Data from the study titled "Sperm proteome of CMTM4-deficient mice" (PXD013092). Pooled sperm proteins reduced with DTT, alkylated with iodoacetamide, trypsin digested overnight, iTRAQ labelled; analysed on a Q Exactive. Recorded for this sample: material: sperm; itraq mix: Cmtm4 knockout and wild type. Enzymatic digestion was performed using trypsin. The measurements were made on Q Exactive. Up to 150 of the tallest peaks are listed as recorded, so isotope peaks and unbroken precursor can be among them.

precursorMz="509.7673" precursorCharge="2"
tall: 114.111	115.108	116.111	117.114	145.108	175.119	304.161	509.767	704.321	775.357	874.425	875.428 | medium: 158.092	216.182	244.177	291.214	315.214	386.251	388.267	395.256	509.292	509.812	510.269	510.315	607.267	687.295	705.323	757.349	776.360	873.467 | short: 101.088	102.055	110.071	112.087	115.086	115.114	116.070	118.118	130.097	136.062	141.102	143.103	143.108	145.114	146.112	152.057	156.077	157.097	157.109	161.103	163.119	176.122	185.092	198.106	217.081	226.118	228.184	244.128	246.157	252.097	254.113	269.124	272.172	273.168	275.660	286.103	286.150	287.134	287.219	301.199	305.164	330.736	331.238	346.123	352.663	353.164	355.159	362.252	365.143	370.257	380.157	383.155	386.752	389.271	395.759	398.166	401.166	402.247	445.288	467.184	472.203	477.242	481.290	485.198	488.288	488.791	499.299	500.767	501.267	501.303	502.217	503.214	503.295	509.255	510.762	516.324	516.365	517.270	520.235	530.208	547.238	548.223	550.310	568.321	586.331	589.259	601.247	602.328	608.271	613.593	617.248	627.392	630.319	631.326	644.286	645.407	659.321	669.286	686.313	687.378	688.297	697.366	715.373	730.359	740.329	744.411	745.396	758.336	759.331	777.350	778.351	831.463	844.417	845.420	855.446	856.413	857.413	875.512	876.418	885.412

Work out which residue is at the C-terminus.
Residue: arginine (R).

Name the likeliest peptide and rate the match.
(itraq4)-VAPSSEER 99%

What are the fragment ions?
[(775.357, "y7"), (116.111, "tag reporter"), (117.114, "tag reporter"), (114.111, "tag reporter"), (115.108, "tag reporter"), (704.321, "y6"), (175.119, "y1"), (145.108, "whole tag"), (304.161, "y2"), (509.767, "prec 2+"), (776.360, "y7 isotope"), (244.177, "b1"), (510.269, "prec 2+ isotope"), (705.323, "y6 isotope"), (216.182, "a1"), (315.214, "b2"), (607.267, "y5"), (687.295, "y6-NH3"), (158.092, "y1-NH3"), (757.349, "y7-H2O"), (758.336, "y7-NH3"), (287.134, "y2-NH3"), (401.166, "internal PSSE"), (530.208, "internal PSSEE"), (686.313, "y6-H2O"), (520.235, "y4"), (568.321, "b5-H2O"), (844.417, "b7"), (115.114, "tag reporter"), (715.373, "b6"), (499.299, "b4"), (185.092, "internal PS"), (697.366, "b6-H2O"), (102.055, "immonium E"), (112.087, "immonium R-NH3"), (500.767, "prec-H2O 2+"), (352.663, "y6 2+"), (286.150, "y2-H2O"), (176.122, "y1 isotope"), (608.271, "y5 isotope"), (305.164, "y2 isotope"), (118.118, "tag reporter isotope"), (146.112, "whole tag isotope"), (287.219, "a2"), (687.378, "a6"), (217.081, "internal SE"), (501.267, "prec-H2O 2+ isotope"), (503.214, "y4-NH3"), (586.331, "b5"), (353.164, "y6 2+ isotope"), (688.297, "y6-NH3 isotope"), (157.109, "y1-H2O"), (346.123, "internal SEE"), (481.290, "b4-H2O"), (845.420, "b7 isotope"), (589.259, "y5-H2O"), (157.097, "internal PS-CO")]